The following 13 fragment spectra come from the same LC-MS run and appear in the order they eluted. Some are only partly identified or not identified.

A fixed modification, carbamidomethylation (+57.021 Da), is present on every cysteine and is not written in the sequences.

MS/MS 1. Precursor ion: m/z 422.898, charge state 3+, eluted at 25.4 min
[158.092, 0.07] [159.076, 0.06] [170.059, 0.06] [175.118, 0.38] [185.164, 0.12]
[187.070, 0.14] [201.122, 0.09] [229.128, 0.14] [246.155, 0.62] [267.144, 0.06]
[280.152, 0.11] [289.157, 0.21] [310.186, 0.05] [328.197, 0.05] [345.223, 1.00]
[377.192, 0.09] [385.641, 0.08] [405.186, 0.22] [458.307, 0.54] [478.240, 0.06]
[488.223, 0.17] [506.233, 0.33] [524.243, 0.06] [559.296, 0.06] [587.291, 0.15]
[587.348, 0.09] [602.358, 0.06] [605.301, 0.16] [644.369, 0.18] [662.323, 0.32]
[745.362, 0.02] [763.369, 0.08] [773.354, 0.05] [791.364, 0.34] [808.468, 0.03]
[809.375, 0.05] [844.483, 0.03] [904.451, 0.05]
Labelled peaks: y1 (175.12), y2 (246.16), y3 (345.22), y4 (458.31), y5 (587.35), y6 (644.37), y8 (844.48), b2 (187.07), b5 (524.24), b8 (809.38), b8²⁺ (405.19), y1-NH3 (158.09), y2-NH3 (229.13), y3-NH3 (328.20), b5-H2O (506.23), b6-H2O (605.30), b7-H2O (662.32), b8-H2O (791.36), b9-H2O (904.45), a2 (159.08), int(TV) (201.12)
Match: EGVHTVGELVAR, high
Order not shown by the fragments: E1-G2, V3-H4

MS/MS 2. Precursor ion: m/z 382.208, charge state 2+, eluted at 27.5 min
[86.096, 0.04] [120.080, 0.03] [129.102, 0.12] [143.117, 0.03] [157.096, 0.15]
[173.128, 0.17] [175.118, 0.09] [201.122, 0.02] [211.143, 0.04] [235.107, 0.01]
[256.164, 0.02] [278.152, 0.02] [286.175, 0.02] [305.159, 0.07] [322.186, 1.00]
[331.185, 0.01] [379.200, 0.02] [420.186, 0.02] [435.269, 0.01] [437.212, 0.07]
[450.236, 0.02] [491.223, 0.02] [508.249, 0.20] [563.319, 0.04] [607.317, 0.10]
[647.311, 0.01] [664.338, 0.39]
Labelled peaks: y1 (175.12), y2 (322.19), y3 (437.21), y4 (508.25), y5 (607.32), y6 (664.34), b2 (157.10), b3 (256.16), y2-NH3 (305.16), y3-NH3 (420.19), y4-NH3 (491.22), y6-NH3 (647.31), a2 (129.10), imm(F) (120.08)
Match: VGVADFR, high
Order not shown by the fragments: none

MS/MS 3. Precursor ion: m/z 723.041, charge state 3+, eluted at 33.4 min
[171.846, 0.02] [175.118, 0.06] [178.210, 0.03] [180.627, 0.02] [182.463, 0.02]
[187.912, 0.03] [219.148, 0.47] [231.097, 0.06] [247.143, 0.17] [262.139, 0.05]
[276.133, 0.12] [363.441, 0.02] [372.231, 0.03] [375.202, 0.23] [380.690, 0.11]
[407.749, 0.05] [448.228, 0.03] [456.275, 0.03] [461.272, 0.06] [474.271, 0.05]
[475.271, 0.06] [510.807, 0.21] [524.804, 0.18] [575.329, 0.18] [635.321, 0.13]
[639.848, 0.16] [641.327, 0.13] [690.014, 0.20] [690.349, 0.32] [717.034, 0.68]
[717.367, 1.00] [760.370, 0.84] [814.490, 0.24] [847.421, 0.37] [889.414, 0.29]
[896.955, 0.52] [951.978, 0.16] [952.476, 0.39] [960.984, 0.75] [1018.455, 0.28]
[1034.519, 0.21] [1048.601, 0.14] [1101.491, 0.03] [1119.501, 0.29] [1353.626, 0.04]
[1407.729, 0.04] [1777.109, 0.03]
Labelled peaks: y1 (175.12), y3 (448.23), y6 (760.37), y6²⁺ (380.69), y7 (889.41), y8 (1018.46), y9 (1119.50), y14²⁺ (847.42), y15²⁺ (896.96), y16²⁺ (960.98), y17²⁺ (1034.52), y17³⁺ (690.01), b2 (247.14), b3 (375.20), b4 (474.27), b6²⁺ (372.23), b7 (814.49), b7²⁺ (407.75), b8²⁺ (456.28), b9 (1048.60), b9²⁺ (524.80), b10²⁺ (575.33), b11²⁺ (639.85), b12 (1407.73), y9-H2O (1101.49), y16-H2O²⁺ (951.98), y16-NH3²⁺ (952.48), a2 (219.15), parent-H2O³⁺ (717.03), parent-NH3³⁺ (717.37), int(TE) (231.10), int(FQ) (276.13), y17³⁺ iso1 (690.35)
Match: VFQVLRAPHTEEPTNWSR, high
Order not shown by the fragments: L5-R6, P13-N15, W16-S17

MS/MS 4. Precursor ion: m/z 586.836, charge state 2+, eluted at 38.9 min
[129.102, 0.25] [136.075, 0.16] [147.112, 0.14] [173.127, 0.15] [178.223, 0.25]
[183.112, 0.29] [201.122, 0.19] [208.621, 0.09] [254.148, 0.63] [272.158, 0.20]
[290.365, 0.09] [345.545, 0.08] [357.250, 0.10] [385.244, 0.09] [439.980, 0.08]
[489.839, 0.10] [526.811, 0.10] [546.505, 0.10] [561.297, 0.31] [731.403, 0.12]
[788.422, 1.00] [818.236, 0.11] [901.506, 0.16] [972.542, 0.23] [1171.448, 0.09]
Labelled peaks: y5 (561.30), y7 (731.40), y8 (788.42), y9 (901.51), y10 (972.54), b2 (201.12), b3 (272.16), b4 (385.24), b2-H2O (183.11), b3-H2O (254.15), a2 (173.13), a4 (357.25)
Match: VTALGGISEIGR, fairly high
Order not shown by the fragments: V1-T2, G6-I7, S8-R12

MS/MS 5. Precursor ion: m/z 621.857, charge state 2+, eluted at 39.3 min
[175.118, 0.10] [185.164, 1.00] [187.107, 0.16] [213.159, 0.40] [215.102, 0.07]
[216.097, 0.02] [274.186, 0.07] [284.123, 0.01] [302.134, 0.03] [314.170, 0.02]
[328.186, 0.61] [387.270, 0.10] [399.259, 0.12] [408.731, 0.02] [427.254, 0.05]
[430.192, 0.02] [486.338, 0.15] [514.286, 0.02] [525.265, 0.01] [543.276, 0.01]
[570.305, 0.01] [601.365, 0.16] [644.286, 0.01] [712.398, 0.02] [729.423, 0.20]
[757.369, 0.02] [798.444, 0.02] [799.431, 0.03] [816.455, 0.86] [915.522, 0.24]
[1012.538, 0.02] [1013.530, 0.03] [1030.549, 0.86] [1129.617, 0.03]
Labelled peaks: y1 (175.12), y2 (274.19), y3 (387.27), y4 (486.34), y5 (601.37), y6 (729.42), y7 (816.46), y7²⁺ (408.73), y8 (915.52), y9 (1030.55), y10 (1129.62), b2 (213.16), b3 (328.19), b4 (427.25), b5 (514.29), b7 (757.37), y6-NH3 (712.40), y7-H2O (798.44), y7-NH3 (799.43), y9-H2O (1012.54), y9-NH3 (1013.53), a2 (185.16), a4 (399.26), int(VS) (187.11), int(VD) (215.10), int(SQ) (216.10), int(DVS-H2O) (284.12), int(DVS) (302.13), int(VDV) (314.17), int(DVSQ) (430.19)
Match: LVDVSQDVIVR, high
Order not shown by the fragments: none

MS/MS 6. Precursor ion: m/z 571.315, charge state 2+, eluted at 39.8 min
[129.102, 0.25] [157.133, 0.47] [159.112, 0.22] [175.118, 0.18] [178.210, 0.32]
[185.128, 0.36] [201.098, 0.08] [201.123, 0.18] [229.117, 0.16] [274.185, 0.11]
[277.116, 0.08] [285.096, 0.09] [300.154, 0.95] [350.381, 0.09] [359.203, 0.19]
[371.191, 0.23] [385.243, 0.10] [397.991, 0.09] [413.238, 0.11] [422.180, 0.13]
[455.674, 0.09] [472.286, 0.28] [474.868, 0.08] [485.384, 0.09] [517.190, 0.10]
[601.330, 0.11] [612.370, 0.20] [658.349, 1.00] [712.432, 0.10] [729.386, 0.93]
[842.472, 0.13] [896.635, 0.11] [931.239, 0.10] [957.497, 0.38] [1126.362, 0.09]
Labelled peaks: y1 (175.12), y7 (729.39), y8 (842.47), y9 (957.50), b2 (185.13), b3 (300.15), b4 (413.24), a2 (157.13), a4 (385.24), int(TV) (201.12), int(LD) (229.12)
Match: ALDLDPATVAR, fairly high
Order not shown by the fragments: A1-L2, D5-A10

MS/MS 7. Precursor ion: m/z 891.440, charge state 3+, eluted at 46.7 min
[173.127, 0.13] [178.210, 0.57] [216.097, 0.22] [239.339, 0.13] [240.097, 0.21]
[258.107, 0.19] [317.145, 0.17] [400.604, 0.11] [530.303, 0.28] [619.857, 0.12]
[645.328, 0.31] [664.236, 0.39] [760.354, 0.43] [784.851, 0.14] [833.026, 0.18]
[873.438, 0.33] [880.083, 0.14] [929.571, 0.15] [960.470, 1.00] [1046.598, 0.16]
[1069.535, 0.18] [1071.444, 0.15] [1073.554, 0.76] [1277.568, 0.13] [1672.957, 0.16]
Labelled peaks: y4 (530.30), y5 (645.33), y6 (760.35), y7 (873.44), y8 (960.47), y9 (1073.55), y19²⁺ (1069.54), b2 (258.11), b2-H2O (240.10), b5-H2O (664.24)
Match: EQYNM(+15.99)LGGKYQGTILSIDDNLQR, fairly high
Order not shown by the fragments: E1-Q2, Y3-N4, M5-I14, N20-R23

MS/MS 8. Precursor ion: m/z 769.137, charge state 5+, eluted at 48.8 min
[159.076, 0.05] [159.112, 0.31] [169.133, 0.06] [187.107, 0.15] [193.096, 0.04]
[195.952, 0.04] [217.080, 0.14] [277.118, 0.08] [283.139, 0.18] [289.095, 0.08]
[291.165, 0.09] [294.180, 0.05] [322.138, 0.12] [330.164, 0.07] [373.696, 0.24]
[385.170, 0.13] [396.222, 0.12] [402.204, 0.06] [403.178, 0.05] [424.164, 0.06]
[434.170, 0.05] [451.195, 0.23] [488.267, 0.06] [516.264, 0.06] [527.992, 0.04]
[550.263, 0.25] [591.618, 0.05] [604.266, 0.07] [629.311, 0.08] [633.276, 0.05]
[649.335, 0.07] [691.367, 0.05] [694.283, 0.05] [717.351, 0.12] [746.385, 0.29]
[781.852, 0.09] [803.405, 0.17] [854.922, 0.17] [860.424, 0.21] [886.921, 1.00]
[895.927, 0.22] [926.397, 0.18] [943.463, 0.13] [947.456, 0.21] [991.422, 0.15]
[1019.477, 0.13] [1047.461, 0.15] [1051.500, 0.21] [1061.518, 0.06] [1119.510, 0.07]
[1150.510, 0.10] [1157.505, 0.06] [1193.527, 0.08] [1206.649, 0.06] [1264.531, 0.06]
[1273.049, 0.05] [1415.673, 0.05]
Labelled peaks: y3 (291.17), y4 (451.20), y5 (550.26), y6 (649.34), y7 (746.39), y7²⁺ (373.70), y8 (803.41), y8²⁺ (402.20), y9 (860.42), y10 (947.46), y12 (1119.51), y19²⁺ (926.40), y21²⁺ (1047.46), y23²⁺ (1157.51), y25²⁺ (1273.05), b2 (159.08), b3 (322.14), b6 (604.27), b7 (717.35), b10 (1019.48), b11 (1150.51), y2-NH3 (187.11), y4-NH3 (434.17), y25-NH3²⁺ (1264.53), int(PGQ) (283.14), int(CQ) (289.10), int(PGQI) (396.22)
Match: SAYPGQITSNMFCAGYLEGGKDSCQGDSGGPVVCSGK, high
Order not shown by the fragments: S1-A2, P4-Q6, T8-N10, C13-A14, G15-Y16, L17-E18, G19-Q25, G26-D27, S35-K37

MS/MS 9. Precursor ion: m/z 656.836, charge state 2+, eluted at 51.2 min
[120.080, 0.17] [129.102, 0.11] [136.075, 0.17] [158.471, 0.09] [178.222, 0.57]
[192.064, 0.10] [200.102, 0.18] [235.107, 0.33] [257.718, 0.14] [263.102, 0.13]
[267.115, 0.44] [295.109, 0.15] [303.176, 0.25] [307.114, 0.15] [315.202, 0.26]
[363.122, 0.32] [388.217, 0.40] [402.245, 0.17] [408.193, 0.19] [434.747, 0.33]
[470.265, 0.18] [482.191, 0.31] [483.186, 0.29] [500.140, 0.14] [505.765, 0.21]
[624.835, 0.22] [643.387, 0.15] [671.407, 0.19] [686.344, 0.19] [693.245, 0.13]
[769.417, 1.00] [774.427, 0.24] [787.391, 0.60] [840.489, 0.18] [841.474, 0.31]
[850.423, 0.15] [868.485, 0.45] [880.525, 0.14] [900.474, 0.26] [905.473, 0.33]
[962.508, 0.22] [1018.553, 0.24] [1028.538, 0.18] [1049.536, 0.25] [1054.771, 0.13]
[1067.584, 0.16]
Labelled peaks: y4 (388.22), y7 (671.41), y9 (905.47), y10 (1018.55), b2 (295.11), b3 (408.19), y1-H2O (129.10), y9-CH4SO (841.47), a2 (267.12), parent-CH4SO²⁺ (624.84), imm(F) (120.08)
Match: M(+15.99)FLSM(+15.99)LGIGPSK, fairly high
Order not shown by the fragments: M1-F2, S4-M5, L6-I8, G9-K12

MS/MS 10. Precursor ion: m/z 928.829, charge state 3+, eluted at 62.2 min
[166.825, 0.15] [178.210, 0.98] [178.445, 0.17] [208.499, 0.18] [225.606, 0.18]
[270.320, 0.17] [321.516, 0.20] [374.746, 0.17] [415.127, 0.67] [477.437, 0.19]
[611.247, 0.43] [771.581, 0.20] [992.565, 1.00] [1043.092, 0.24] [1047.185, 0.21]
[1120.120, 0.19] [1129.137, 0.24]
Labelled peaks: y21²⁺ (992.57), y22²⁺ (1043.09), y24²⁺ (1129.14), b4 (415.13), y24-H2O²⁺ (1120.12), b6-H2O (611.25)
Match: (-17.03)-QGMDLTATPPVAVAGHSQGVLAVQALAAK, low

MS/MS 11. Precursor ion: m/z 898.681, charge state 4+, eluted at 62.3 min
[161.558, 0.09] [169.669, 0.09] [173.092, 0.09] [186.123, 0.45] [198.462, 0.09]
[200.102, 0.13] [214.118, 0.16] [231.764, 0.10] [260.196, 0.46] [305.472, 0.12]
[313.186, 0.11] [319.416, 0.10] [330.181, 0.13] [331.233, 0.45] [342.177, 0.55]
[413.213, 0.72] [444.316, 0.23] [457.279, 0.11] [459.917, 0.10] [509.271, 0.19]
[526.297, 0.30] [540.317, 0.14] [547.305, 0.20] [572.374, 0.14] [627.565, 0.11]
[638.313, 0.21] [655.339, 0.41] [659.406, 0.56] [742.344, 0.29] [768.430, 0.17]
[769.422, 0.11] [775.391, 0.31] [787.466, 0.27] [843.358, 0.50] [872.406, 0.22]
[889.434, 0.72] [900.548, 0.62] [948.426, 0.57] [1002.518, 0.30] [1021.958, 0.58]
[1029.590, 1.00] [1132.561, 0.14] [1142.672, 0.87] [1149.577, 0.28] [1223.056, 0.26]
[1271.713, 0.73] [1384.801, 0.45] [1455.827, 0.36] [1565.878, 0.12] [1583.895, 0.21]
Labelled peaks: y2 (260.20), y5 (547.31), y7 (775.39), y8 (889.43), y9 (1002.52), y10 (1149.58), b15²⁺ (843.36), b17²⁺ (948.43), b18²⁺ (1021.96), y8-NH3 (872.41), y10-NH3 (1132.56), int(PLFV) (457.28)
Match: ASVDECKDKDMTYAAPLFVTAEFINNNTGEIK, fairly high
Order not shown by the fragments: A1-A15, P16-L17, V19-E22, T28-E30, I31-K32
Probably mixed in: NVQALEIELQSQLALK, charge 2, m/z 899.01; its peaks: b2 (214.12), y3 (331.23), b3 (342.18), b4 (413.21), y4 (444.32), b5 (526.30), y5 (572.37), b6 (655.34), y6 (659.41), y7 (787.47), y8 (900.55), y9 (1029.59), y10 (1142.67), y11 (1271.71), y12 (1384.80), y13 (1455.83), y14 (1583.90)

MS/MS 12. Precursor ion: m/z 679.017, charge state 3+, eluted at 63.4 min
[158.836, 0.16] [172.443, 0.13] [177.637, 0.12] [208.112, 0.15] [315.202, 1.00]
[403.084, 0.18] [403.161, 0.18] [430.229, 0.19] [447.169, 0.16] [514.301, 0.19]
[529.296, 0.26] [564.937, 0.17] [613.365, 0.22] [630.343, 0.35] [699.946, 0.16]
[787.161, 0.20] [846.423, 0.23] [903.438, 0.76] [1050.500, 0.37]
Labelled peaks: y3 (315.20), y4 (430.23), y5 (529.30), y6 (630.34), y8 (846.42), y9 (903.44), y10 (1050.50), int(PVGLF) (514.30), int(PVGLFV) (613.37)
Match: AAPVGLFVETFGSETVDPAK, fairly high
Order not shown by the fragments: A1-T10, S13-E14, P18-K20

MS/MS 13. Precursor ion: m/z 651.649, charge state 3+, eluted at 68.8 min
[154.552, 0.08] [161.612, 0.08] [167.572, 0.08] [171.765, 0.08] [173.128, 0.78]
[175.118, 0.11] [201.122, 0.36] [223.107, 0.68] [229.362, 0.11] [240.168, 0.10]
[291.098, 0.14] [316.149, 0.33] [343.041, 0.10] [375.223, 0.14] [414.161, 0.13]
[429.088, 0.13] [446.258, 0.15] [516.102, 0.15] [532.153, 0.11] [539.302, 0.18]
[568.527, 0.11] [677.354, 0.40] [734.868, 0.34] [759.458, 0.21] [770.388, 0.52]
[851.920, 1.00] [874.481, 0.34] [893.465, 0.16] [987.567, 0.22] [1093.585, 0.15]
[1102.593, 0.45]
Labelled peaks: y1 (175.12), y9²⁺ (539.30), y11²⁺ (677.35), y12²⁺ (734.87), y13²⁺ (770.39), y14²⁺ (851.92), b3 (414.16), a2 (223.11)
Match: SYYADFEGVMAFLQRR, fairly high
Order not shown by the fragments: S1-Y2, F6-E7, G8-R15
Probably mixed in: SLDLDSIIAEVK, charge 2, m/z 651.86; its peaks: b2 (201.12), b3 (316.15), y3 (375.22), y4 (446.26), y7 (759.46), y8 (874.48), y9 (987.57), y10 (1102.59)

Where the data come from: Sample source (organism): Mycolicibacterium smegmatis. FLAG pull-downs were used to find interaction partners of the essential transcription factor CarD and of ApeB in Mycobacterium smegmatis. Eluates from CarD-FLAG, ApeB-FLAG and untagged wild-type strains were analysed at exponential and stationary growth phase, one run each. Conditions of this sample: material: cells; genotype: CarD-FLAG; treatment: anhydrotetracycline induction; dose: 1 ng/mL anhydrotetracycline; time: exponential phase (6 h); medium: Middlebrook 7H9 with 0.2% glycerol and 0.05% Tween 80; extract: anti-FLAG immunoprecipitation eluate. Cleaved with trypsin. Spectra were recorded on Orbitrap Fusion Lumos using HCD fragmentation.